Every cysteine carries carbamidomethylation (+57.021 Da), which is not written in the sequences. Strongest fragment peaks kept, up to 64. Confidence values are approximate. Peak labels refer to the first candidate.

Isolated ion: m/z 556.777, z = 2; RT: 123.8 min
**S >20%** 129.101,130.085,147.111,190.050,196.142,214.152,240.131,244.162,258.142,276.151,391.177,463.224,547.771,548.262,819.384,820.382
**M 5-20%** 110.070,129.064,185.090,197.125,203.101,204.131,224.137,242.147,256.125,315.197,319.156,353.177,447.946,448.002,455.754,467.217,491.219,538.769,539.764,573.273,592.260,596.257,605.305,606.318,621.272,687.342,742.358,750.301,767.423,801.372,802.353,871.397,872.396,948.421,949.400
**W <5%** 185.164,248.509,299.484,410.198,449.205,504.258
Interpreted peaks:
| m/z | ion |
|---|---|
| 147.111 | y1 +K |
| 276.151 | y2 +E |
| 391.177 | y3 +N(+0.98) |
| 504.258 | y4 +L |
| 605.305 | y5 +T |
| 742.358 | y6 +H |
| 871.397 | y7 +E |
| 242.147 | b2 +QI |
| 129.101 | y1-H2O |
| 130.085 | y1-NH3 |
| 258.142 | y2-H2O |
| 224.137 | b2-H2O |
| 353.177 | b3-H2O |
| 491.219 | b4-NH3 |
| 592.260 | b5-NH3 |
| 819.384 | b7-H2O |
| 820.382 | b7-NH3 |
| 410.198 | b7-H2O 2+ |
| 948.421 | b8-H2O |
| 214.152 | a2 |
| 547.771 | prec-H2O 2+ |
| 548.262 | prec-NH3 2+ |
| 467.217 | int(HTLN(+0.98)) |
| 110.070 | Imm-H |
| 872.396 | y7 13C |
What it could be:
#1 QIEHTLN(+0.98)EK - 0.99
Formula: C47H77N13O18 | Explained intensity: 65% | Neutral mass: 1111.539 Da | Residues the ladder does not order: Q1-I2

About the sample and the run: This one is from Homo sapiens. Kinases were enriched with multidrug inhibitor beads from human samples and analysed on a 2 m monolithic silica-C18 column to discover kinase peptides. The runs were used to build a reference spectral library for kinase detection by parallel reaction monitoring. Conditions of this sample: extract: multidrug inhibitor bead kinase enrichment; method: 2 m monolithic silica-C18 column, Q Exactive. For digestion, trypsin was used. Dissociation method: HCD.